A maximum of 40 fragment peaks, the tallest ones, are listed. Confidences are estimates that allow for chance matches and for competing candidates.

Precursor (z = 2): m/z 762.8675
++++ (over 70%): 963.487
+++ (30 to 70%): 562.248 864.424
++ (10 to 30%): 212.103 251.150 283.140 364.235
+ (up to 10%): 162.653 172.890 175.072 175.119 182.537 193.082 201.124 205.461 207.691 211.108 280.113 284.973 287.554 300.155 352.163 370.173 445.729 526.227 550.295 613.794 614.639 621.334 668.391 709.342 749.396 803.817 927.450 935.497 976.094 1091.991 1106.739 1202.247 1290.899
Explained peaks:
175.07: y2-H2O
193.08: y2
212.10: internal PN
251.15: b2
280.11: y3
283.14: internal PNA
300.16: internal LAD
364.24: b3
370.17: internal PNAS
550.30: b5
562.25: y6
621.33: b6
749.40: b7
864.42: b8
935.50: a9
963.49: b9
First choice: LHLADAQDVPNASSS (near certain)
PTMs: none
Molecular formula: C63H101N19O25
Share of listed intensity explained: 74%
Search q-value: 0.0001
Taxon: Mus musculus
Precursor neutral mass: 1523.720 Da
Order not fixed by the main ion series: L1-H2, A4-D5, P10-A12

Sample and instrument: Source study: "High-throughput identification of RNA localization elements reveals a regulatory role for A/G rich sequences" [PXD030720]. Source organism: Mus musculus. Experimental condition: material: RNA pull-down eluate from differentiated neuronal cell lysate; extract: desthiobiotinylated RNA affinity purification. Protease used: trypsin. The experiment used Q Exactive HF as its mass spectrometer. The software merged each recognised isotope cluster into one peak at charge 1.